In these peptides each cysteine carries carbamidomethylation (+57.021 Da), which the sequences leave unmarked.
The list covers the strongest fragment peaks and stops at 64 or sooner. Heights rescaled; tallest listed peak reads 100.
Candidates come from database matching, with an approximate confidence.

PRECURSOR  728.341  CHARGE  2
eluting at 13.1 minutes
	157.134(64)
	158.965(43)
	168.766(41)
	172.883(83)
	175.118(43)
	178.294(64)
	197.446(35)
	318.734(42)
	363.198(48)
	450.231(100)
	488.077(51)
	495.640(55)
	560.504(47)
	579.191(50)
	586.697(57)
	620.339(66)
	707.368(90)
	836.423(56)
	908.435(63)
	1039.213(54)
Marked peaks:
- 157.13: a2
- 175.12: y1
- 363.20: y3
- 450.23: y4
- 620.34: y6
- 707.37: y7
- 908.44: y9
Peptide matches:
1) LASEM[Oxidation]NSSAVSSTR (prob. 90%)
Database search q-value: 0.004
Neutral mass: 1454.667 Da
Order not fixed by the main ion series: L1-M5, N6-S7, A9-V10, S12-T13

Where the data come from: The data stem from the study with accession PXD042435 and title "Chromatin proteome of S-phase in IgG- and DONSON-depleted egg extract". Species of origin: Xenopus laevis. Sample details: material: egg extract replicating chromatin; fraction: band 07. Digestion was done with trypsin. Source instrument: Orbitrap Fusion Lumos.